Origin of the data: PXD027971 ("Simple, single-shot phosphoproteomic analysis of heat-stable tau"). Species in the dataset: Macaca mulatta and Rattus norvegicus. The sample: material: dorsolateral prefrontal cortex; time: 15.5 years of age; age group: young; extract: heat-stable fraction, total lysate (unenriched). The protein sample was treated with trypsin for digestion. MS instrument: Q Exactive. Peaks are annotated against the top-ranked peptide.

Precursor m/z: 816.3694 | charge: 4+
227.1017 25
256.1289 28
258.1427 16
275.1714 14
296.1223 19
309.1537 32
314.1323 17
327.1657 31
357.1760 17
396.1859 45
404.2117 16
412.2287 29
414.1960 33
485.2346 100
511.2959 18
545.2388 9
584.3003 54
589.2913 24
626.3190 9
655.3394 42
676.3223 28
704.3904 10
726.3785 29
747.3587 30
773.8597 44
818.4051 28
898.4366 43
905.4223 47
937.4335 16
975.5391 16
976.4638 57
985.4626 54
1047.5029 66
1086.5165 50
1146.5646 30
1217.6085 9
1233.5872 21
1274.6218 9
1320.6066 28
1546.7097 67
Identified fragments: y(2) +QK (275.1714), y(3) +H (412.2287), y(4) +V (511.2959), y(5) +D (626.3190), y(8) +GSQ (898.4366), y(9) +S (985.4626), y(10) +T (1086.5165), y(11) +F (1233.5872), y(12) +S (1320.6066), y(14) +PE (1546.7097), y(14) 2+ (773.8597), y(2)-NH3 (258.1427), internal PES-H2O (296.1223), internal PTQ-H2O (309.1537), internal PES (314.1323), internal PTQ (327.1657)
Candidate sequences: {"TNSDSALHQSTM[+15.9949]TPTQPESFTSGSQDVHQK": "90%"}
Mods: oxidation on M12; Mass error: +0.1 ppm; Matched intensity: 39%; Bonds covered: 10 of 29; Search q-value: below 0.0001; Order taken from the database: T1-Q16, P17-E18, G23-Q25, Q29-K30